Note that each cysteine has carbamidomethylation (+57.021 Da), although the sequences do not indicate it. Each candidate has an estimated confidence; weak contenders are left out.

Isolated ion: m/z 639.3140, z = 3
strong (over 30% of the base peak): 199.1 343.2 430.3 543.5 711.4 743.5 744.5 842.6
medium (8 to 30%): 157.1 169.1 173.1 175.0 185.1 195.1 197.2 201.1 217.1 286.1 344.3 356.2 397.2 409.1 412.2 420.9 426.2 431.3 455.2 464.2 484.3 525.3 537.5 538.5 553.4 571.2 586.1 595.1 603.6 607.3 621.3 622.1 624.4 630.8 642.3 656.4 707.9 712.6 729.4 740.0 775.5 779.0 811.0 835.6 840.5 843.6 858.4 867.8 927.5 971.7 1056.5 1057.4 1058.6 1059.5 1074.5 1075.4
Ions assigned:
343.2 → y(3)
430.3 → y(4)
543.5 → y(5)
656.4 → y(6)
743.5 → y(7)
842.6 → y(8)
971.7 → y(9)
1058.6 → y(10)
195.1 → b(2)
397.2 → b(4)
199.1 → b(4)(2+)
484.3 → b(5)
571.2 → b(6)
286.1 → b(6)(2+)
642.3 → b(7)
729.4 → b(8)
858.4 → b(9)
1074.5 → b(11)
630.8 → b(13)(2+)
711.4 → b(8)-H2O
420.9 → b(9)-H2O(2+)
431.3 → y(4) 13C
744.5 → y(7) 13C
843.6 → y(8) 13C
1059.5 → y(10) 13C
1075.4 → b(11) 13C
Call: GHSDSSASESEVSLLSPVK, 99%
Modified residues: none | Chemical formula: C79H130N22O33 | Precursor error: +1.6 ppm | Intensity explained: 53% | Taxon: Mus musculus | Measured neutral mass: 1914.920 Da | Residues whose order the peaks leave open: G1-H2, S3-D4, P17-K19

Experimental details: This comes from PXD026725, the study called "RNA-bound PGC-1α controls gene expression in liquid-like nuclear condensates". This sample is of Mus musculus origin. The study asks how the C-terminal domain of the transcriptional coactivator PGC-1α binds RNA and assembles protein complexes in muscle cells. Recombinant His-tagged PGC-1α CTD was used to pull down interacting proteins from C2C12 myotube nuclear extracts, with or without RNase treatment, against no-bait controls; TMT proteomics was also performed. The enzyme used for digestion was trypsin. Low-resolution MS/MS; allow 0.5 m/z on fragment masses.